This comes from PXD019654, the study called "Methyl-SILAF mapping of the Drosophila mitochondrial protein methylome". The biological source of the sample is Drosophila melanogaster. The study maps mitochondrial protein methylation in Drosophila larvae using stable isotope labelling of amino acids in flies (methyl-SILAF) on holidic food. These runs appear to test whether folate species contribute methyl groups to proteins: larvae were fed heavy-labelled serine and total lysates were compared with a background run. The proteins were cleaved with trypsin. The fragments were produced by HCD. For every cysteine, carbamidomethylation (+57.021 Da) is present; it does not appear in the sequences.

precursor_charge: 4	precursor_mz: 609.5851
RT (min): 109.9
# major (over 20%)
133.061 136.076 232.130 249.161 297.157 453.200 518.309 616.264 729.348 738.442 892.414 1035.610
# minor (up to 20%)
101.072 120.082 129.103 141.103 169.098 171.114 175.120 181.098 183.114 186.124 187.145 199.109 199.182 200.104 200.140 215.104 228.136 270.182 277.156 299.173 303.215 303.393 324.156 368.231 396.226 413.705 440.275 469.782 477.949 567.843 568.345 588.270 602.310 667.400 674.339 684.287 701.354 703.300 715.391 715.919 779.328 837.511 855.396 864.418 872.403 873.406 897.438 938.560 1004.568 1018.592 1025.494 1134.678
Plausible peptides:
1. YIPPEEYLPAQVPTVANLHKR | 99%
PTMs: none
Elemental formula: C113H175N29O31
Theoretical neutral mass: 2434.3009 Da
Intensity explained: 72%
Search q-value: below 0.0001
From protein: Large ribosomal subunit protein uL3m (mRpL3, Q9VXQ0)
Location: 135-155
What each peak is:
1035.610 → y9
136.076 → Imm-Y
729.348 → b6
297.157 → int(PAQ)
249.161 → a2
518.309 → y9++
892.414 → b7
453.200 → int(PPEE)
616.264 → int(PPEEY)
738.442 → y6
396.226 → int(PAQV)
101.072 → Imm-Q
715.919 → y13++
938.560 → y8
701.354 → a6
667.400 → y5
169.098 → int(PA)
175.120 → y1
837.511 → y7
171.114 → int(VA)
324.156 → int(PPE)
277.156 → b2
200.140 → int(QV-CO)
440.275 → y3
141.103 → int(PA-CO)
228.136 → int(QV)
568.345 → y10++ iso1
1134.678 → y10
567.843 → y10++
469.782 → y8++
200.104 → int(AQ)
199.109 → int(PT)
181.098 → int(PT-H2O)
864.418 → a7
1018.592 → y9-NH3
303.215 → y2
299.173 → int(AQV)